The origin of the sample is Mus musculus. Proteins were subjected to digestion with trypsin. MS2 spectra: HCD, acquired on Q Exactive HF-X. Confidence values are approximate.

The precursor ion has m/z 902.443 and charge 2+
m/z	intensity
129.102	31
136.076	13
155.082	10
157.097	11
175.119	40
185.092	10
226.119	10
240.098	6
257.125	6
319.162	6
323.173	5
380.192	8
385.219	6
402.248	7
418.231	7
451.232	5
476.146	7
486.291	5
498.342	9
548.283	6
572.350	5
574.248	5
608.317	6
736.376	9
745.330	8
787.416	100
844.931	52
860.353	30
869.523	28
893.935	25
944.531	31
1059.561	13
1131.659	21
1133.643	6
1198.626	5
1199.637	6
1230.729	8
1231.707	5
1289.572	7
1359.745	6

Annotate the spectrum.
y1 at 175.119, internal-QP at 226.119, y3-NH3 at 385.219, y3 at 402.248, b4 at 476.146, y5 at 572.350, b6 at 745.330, y13^2 at 787.416, y14^2 at 844.931, b7 at 860.353, precursor-NH3^2 at 893.935, y8 at 944.531, y9 at 1059.561, y10-NH3 at 1198.626, y10-NH3 iso1 at 1199.637, b11 at 1289.572

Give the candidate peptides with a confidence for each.
DDMNIRDQPFGIQVR
Probability correct: 99%
Probably co-isolated: STQQEVYVGSVQPILR/2 at m/z 902.48, with y4 at 498.342, b5 at 574.248, y8 at 869.523, y10 at 1131.659, y11 at 1230.729